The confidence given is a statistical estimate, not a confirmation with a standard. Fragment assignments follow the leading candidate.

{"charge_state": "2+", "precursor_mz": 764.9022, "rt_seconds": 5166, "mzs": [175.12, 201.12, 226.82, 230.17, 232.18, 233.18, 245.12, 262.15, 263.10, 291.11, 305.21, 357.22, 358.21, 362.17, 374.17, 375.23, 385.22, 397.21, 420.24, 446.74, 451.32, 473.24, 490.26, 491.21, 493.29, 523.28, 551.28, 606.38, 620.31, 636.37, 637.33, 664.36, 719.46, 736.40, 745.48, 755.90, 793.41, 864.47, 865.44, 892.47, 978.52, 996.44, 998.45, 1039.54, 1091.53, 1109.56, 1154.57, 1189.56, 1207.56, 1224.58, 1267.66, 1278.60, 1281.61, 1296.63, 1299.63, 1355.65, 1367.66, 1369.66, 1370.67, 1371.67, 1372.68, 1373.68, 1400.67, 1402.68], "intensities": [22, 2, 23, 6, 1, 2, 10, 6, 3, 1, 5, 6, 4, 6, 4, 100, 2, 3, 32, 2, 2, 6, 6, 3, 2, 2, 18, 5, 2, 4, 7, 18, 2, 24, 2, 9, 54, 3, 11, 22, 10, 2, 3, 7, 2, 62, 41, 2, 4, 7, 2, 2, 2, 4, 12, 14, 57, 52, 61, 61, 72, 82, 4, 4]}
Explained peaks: 175.12 y1, 262.15 y2, 375.23 y3, 490.26 y4, 637.33 y5, 736.40 y6, 865.44 y7, 978.52 y8, 1109.56 y9, 420.24 b1, 551.28 b2, 664.36 b3, 793.41 b4, 892.47 b5, 1039.54 b6, 1154.57 b7, 1267.66 b8, 245.12 y2-NH3, 357.22 y3-H2O, 358.21 y3-NH3, 473.24 y4-NH3, 620.31 y5-NH3, 523.28 a2, 636.37 a3, 755.90 prec-H2O++, 201.12 internal IS, 263.10 internal FD, 362.17 internal VFD, 374.17 internal MLE, 491.21 internal EVFD, 305.21 cleaved tag
Proposed sequence: [TMTpro]-DMLEVFDISR
ID confidence: very high, 99%
Mods: a TMTpro tag on the N-terminus; Chemical formula: C61[13C]7H110N14[15N]2O21S; Calculated monoisotopic mass: 1527.7928 Da; Matched intensity: 50%; Backbone bonds with an ion: 9 of 9; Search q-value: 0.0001; Measured neutral mass: 1527.790 Da

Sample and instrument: Species: Bdellovibrio bacteriovorus HD100. Sample details: strain: HD100 and K-12 MG1655; material: cell pellet; genotype: wild type; medium: Ca/HEPES buffer. The protease here was trypsin. Run on Orbitrap Fusion Lumos.